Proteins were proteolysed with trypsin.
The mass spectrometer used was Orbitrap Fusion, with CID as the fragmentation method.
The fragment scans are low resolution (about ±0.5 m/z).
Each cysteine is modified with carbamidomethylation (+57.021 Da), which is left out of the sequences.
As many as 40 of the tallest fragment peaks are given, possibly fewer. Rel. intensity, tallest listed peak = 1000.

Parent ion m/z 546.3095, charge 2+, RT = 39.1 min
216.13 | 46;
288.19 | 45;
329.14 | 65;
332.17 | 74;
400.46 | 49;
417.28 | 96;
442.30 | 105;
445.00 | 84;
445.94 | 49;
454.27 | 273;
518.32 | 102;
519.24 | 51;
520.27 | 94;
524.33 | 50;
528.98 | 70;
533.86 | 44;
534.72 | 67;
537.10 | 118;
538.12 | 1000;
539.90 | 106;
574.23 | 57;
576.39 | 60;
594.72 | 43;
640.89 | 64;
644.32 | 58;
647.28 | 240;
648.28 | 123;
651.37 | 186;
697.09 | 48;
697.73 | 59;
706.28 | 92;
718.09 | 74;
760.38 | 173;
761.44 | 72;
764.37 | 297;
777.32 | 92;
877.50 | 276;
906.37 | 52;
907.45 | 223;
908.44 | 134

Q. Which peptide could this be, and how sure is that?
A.
* LAFIETELR | very high

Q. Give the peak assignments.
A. y2 = 288.19 | b3 = 332.17 | y3 = 417.28 | y7^2 = 454.27 | y4 = 518.32 | p-H2O^2 = 537.10 | p-NH3^2 = 538.12 | b5 = 574.23 | y5 = 647.28 | y5 iso1 = 648.28 | y6 = 760.38 | y6 iso1 = 761.44 | y7 = 907.45 | y7 iso1 = 908.44